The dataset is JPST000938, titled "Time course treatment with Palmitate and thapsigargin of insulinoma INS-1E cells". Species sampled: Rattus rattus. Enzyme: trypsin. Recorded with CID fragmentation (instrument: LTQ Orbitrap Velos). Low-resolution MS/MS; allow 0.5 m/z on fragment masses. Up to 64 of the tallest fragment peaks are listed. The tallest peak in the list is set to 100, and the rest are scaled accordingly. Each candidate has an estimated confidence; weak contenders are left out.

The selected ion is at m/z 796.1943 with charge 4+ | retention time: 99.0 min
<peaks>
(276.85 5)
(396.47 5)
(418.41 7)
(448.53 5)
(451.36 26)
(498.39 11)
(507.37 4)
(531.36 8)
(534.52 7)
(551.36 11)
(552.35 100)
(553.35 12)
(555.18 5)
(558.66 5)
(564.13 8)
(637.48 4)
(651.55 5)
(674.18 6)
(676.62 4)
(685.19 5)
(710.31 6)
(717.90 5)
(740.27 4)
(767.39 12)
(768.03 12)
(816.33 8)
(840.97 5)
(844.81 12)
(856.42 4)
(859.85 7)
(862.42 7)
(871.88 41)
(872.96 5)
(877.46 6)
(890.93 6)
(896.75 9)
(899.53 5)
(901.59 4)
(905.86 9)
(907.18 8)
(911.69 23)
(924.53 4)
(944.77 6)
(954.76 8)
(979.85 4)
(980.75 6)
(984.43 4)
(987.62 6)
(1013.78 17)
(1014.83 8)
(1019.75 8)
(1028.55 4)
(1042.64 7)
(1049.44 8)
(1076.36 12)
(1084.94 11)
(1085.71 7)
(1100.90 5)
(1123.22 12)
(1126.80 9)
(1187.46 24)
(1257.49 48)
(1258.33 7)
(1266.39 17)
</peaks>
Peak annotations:
451.36 y(1)
552.35 y(2)
276.85 y(2)²⁺
651.55 y(3)
1028.55 y(15)²⁺
1084.94 y(16)²⁺
418.41 b(1)
531.36 b(2)
1013.78 b(7)
1126.80 b(8)
564.13 b(8)²⁺
816.33 b(12)²⁺
980.75 b(15)²⁺
1187.46 b(18)²⁺
1266.39 b(20)²⁺
767.39 y(11)-H2O²⁺
1076.36 y(16)-H2O²⁺
1257.49 b(20)-H2O²⁺
553.35 y(2) 13C
1014.83 b(7) 13C
Assignment: [+304.2054]-LLPQGTVIFEDISIEHFEGTVTK[+304.2054], almost certain, 99%
Modified residues: an iTRAQ 8-plex tag on the N-terminus and an iTRAQ 8-plex tag on K23 | Molecular formula: C132[13C]14H233N33[15N]2O43 | Precursor error: -1.6 ppm | Bond coverage: 10 of 22 | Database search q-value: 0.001 | Neutral mass: 3180.748 Da | Order not fixed by the main ion series: P3-V7, F9-I12, S13-E15, H16-E18, G19-T20